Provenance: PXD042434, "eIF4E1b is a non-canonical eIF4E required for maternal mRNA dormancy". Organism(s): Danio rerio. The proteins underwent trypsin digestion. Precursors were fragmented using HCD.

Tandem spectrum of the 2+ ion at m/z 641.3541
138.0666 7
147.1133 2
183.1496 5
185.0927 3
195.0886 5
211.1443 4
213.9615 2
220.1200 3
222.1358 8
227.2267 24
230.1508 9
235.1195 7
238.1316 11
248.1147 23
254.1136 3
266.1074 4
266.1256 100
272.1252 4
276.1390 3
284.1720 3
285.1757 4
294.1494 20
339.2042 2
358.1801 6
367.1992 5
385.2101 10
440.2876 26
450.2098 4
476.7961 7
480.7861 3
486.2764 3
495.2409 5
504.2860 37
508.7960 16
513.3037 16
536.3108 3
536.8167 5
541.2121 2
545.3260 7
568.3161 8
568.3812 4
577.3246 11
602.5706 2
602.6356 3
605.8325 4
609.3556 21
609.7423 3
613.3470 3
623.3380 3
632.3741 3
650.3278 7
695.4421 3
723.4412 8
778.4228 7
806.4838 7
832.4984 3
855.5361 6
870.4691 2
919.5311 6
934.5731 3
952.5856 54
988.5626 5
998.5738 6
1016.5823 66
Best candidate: AGHPSSLKPIM[Oxidation]K
How sure: 99%
Molecular formula: C56H96N16O16S
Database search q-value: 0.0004
What each peak is: 147.1133 = y1, 183.1496 = internal PI-CO, 185.0927 = internal PS, 195.0886 = internal GH, 211.1443 = internal PI, 230.1508 = y2-CH4SO, 235.1195 = internal HP, 238.1316 = a3, 248.1147 = b3-H2O, 254.1136 = internal PSS-H2O, 266.1256 = b3, 272.1252 = internal PSS, 276.1390 = y2-H2O, 294.1494 = y2, 358.1801 = internal PIM[Oxidation], 385.2101 = internal PSSL, 440.2876 = y4-CH4SO, 450.2098 = b5, 476.7961 = y9-CH4SO^2, 486.2764 = y4-H2O, 504.2860 = y4, 508.7960 = y9^2, 513.3037 = internal PSSLK, 545.3260 = y10-CH4SO^2, 568.3161 = y10-H2O^2, 568.3812 = y5-CH4SO, 577.3246 = y10^2, 605.8325 = y11^2, 609.3556 = prec-CH4SO^2, 650.3278 = b7, 778.4228 = b8, 832.4984 = y7, 855.5361 = y8-CH4SO, 919.5311 = y8, 952.5856 = y9-CH4SO, 988.5626 = b10, 998.5738 = y9-H2O, 1016.5823 = y9